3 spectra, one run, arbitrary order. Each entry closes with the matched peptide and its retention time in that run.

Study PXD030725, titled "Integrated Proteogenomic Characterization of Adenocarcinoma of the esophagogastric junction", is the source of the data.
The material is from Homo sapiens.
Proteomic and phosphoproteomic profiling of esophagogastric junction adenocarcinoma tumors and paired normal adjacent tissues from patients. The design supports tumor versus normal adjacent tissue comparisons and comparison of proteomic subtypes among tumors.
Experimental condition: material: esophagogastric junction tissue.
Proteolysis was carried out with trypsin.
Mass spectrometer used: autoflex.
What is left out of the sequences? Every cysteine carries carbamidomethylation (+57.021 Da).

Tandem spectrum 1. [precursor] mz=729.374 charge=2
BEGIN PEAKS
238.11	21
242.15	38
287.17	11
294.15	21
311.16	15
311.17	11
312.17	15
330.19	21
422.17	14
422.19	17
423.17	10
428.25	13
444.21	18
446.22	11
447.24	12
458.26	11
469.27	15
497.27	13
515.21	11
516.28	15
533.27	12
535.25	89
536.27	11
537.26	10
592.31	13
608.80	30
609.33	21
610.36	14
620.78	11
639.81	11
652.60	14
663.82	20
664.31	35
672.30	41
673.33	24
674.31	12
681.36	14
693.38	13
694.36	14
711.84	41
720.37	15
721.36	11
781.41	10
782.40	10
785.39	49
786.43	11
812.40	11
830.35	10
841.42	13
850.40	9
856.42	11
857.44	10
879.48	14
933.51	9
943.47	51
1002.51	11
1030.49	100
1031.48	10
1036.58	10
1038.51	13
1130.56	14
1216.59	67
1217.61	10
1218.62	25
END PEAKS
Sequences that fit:
  LQSVSSAIHLCDK, firm, 99%
Matched peaks: {"b2": 242.15, "b3-18": 311.17, "y3": 422.17, "b4": 428.25, "b5-18": 497.27, "y4": 535.25, "y11^2": 608.80, "y12-18^2": 663.82, "y12-17^2": 664.31, "y5": 672.30, "parent-18^2": 720.37, "y6": 785.39, "b8": 786.43, "y7": 856.42, "y8": 943.47, "y9": 1030.49, "b10": 1036.58, "y11": 1216.59}
RT (min): 32.2

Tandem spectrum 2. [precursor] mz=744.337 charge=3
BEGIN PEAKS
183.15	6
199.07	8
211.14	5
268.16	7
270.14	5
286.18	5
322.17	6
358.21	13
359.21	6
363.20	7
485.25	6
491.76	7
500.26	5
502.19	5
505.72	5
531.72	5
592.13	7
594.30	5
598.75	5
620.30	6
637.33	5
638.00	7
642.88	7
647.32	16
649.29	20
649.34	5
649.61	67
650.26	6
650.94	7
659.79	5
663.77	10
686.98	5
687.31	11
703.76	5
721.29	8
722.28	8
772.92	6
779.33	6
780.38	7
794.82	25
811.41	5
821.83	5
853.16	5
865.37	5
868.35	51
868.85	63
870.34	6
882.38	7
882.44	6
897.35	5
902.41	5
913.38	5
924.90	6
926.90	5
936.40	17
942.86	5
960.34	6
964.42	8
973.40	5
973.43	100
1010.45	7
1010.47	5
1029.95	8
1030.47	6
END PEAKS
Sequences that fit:
  ATIPIFFDMMQCEFHSTR, firm, 99%
Matched peaks: {"b3": 286.18, "internal-PIF": 358.21, "y3": 363.20, "y4": 500.26, "y5": 647.32, "y15^3": 649.29, "y10^2": 663.77, "y11^2": 721.29, "y12^2": 794.82, "y13^2": 868.35, "y13^2 isotope": 868.85, "y14^2": 924.90, "y7": 936.40, "y15-18^2": 964.42, "y15^2": 973.43, "y16^2": 1029.95}
RT (min): 81.5

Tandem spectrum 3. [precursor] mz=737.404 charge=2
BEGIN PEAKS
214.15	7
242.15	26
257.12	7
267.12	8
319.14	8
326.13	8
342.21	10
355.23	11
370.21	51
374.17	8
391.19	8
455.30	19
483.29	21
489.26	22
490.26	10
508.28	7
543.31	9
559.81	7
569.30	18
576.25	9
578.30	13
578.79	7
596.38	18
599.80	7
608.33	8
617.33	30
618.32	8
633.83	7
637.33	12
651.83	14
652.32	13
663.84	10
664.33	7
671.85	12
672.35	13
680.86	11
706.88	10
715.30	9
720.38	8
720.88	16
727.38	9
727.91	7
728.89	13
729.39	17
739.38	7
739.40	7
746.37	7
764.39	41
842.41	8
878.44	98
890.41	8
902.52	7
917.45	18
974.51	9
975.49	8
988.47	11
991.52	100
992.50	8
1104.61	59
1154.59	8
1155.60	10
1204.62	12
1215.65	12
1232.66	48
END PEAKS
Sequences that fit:
  LQQILNFQNDLK, firm, 99%
Matched peaks: {"a2": 214.15, "b2": 242.15, "internal-QQ": 257.12, "b3": 370.21, "a4": 455.30, "b4": 483.29, "y4": 489.26, "b5": 596.38, "y10-17^2": 608.33, "y5": 617.33, "y11-18^2": 671.85, "y11-17^2": 672.35, "y11^2": 680.86, "parent-17^2": 728.89, "parent-17^2 isotope": 729.39, "y6": 764.39, "y7": 878.44, "y8": 991.52, "y9": 1104.61, "y10-17": 1215.65, "y10": 1232.66}
RT (min): 58.5